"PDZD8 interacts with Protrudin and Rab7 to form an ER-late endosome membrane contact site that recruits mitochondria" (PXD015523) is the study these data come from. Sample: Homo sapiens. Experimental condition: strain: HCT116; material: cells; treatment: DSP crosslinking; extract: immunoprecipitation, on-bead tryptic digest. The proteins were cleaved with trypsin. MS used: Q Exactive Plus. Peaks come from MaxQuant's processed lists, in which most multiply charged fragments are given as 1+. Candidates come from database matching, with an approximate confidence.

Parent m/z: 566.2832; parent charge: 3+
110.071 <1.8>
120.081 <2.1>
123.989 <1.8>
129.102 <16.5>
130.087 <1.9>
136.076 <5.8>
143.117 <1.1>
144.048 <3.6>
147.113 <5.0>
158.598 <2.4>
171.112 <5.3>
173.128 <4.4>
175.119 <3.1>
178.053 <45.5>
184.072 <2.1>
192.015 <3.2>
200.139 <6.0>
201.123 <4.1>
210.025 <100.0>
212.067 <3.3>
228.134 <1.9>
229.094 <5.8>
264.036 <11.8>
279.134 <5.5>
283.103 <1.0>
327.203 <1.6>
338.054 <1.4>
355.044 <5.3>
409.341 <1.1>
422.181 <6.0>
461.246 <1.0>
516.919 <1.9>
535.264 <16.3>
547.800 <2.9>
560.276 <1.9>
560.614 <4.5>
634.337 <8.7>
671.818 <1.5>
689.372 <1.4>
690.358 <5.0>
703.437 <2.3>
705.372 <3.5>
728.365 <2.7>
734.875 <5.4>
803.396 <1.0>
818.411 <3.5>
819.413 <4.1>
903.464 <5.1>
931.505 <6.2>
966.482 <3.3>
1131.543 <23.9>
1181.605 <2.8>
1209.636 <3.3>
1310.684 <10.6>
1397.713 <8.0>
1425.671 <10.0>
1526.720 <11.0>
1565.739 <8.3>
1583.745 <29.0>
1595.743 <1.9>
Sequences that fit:
- LGTDESKFNAVLC(cam)SR	99%
Modifications: carbamidomethylation on C13
Cleavages seen: 11 of 14
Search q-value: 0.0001
From protein: Annexin A11 (ANXA11, P50995)
Taxon: Homo sapiens
Neutral mass: 1695.828 Da
Marked peaks: immonium F at 120.081 | a2 at 143.117 | b2 at 171.112 | y1 at 175.119 | y3 at 422.181 | y4 at 535.264 | precursor-H2O^3 at 560.276 | y5 at 634.337 | y6 at 705.372 | y7 at 819.413 | y8 at 966.482 | y10 at 1181.605 | y12 at 1425.671 | y13 at 1526.720 | y14-H2O at 1565.739 | y14 at 1583.745